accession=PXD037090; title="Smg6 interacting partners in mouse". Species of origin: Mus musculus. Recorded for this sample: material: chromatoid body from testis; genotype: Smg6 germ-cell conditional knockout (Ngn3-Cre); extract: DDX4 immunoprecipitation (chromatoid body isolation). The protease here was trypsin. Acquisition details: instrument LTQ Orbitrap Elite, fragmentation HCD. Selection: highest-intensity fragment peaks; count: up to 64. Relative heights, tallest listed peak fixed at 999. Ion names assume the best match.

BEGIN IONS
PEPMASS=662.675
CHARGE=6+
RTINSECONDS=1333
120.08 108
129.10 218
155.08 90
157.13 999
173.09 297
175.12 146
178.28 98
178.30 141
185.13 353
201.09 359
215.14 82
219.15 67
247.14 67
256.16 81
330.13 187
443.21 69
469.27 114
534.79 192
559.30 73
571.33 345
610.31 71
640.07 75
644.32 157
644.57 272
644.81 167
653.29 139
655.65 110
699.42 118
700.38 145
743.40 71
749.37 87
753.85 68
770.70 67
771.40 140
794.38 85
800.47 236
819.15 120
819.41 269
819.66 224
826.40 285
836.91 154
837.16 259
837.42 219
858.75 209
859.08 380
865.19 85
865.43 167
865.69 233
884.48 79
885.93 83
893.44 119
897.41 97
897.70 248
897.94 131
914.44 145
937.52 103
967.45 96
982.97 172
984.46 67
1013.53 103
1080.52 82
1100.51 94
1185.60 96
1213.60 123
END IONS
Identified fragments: y1 +R = 175.12, y4 +PWI = 571.33, y5 +K = 699.42, y6 +T = 800.47, y7 +H = 937.52, y7++ = 469.27, y8++ +M = 534.79, y13++ = 749.37, y15++ +SW = 885.93, y16++ +G = 914.44, y17++ +H = 982.97, y17+++ = 655.65, y22+++ = 826.40, y23+++ +P = 858.75, b2 +AI = 185.13, b3 +A = 256.16, a2 = 157.13, int. AEE = 330.13, int. IAEE = 443.21, int. PPASEK = 610.31, Imm-F = 120.08, y23+++ isotope = 859.08
Interpretation: AIAEELAPERGFLPPASEKHGSWGSGLDMHTKPWIR
Conf.: highly likely
Close rivals: n/a
PTMs: none
Elemental formula: C179H272N50O51S
Monoisotopic mass: 3969.9948 Da
Taxon: Mus musculus
Measured neutral mass: 3970.006 Da
Order not shown by the fragments: A1-I2, E4-L13, P15-K19, S22-W23, G24-D28, P33-I35